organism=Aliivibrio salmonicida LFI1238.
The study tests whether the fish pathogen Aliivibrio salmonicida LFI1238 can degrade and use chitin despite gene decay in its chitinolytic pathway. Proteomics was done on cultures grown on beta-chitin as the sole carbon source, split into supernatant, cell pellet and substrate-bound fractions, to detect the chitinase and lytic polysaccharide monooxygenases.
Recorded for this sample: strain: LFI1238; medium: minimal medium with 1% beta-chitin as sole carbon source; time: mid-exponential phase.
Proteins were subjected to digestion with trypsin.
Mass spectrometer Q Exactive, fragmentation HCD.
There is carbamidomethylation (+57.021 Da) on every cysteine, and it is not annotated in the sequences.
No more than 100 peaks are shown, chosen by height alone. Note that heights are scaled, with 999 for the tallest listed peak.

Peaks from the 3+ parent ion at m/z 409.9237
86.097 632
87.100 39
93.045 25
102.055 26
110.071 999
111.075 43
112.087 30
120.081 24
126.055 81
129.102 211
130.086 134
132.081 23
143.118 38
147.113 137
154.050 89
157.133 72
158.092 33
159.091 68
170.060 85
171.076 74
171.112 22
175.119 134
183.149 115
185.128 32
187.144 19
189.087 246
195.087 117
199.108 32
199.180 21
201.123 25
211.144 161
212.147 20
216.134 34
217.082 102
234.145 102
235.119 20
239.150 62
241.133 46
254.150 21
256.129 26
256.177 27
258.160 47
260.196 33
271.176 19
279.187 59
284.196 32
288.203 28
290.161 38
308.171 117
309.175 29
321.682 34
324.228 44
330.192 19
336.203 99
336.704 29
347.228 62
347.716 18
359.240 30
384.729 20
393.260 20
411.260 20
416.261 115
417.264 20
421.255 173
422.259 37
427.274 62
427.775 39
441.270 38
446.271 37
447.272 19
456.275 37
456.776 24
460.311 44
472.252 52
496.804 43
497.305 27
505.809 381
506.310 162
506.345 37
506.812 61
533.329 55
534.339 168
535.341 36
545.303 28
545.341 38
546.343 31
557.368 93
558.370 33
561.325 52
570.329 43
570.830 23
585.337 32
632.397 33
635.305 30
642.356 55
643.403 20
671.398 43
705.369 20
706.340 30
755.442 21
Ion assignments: y1 at 147.113; y2 at 234.145; y3 at 347.228; y4 at 460.311; y5 at 557.368; y5^2 at 279.187; y6^2 at 347.716; b2 at 195.087; b3 at 308.171; b4 at 421.255; b5 at 534.339; b6 at 671.398; b6^2 at 336.203; b7^2 at 384.729; b8^2 at 441.270; y1-H2O at 129.102; y1-NH3 at 130.086; y2-H2O at 216.134; b3-H2O at 290.161; a4 at 393.260; a5 at 506.345; a6 at 643.403; int GI-CO at 143.118; int GI at 171.112; int PL-CO at 183.149; int LS at 201.123; int PL at 211.144; int HP at 235.119; int GII at 284.196; int PLL at 324.228; int PLLS at 411.260; immonium L/I at 86.097; immonium H at 110.071; immonium L/I M+1 at 87.100; immonium H M+1 at 111.075; int PL M+1 at 212.147; b3 M+1 at 309.175; b6^2 M+1 at 336.704; b4 M+1 at 422.259; b5 M+1 at 535.341; y5 M+1 at 558.370
Match: HGIIIHPLLSK - 99%
Molecular formula: C58H98N16O13; Precursor error: -0.5 ppm; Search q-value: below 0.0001; Protein match: Anhydro-N-acetylmuramic acid kinase (anmK, B6ERJ5); Location: 214-224; Precursor neutral mass: 1226.749 Da; Residues whose order the peaks leave open: H1-G2
Likely co-fragmented peptide: SEVRLPEGALR, 3+, precursor 409.57. Ions: y1 at 175.119; b2 at 217.082; y2 at 288.203; y3 at 359.240; y4 at 416.261; b4 at 472.252; y5 at 545.303; b5 at 585.337; y6 at 642.356; y7 at 755.442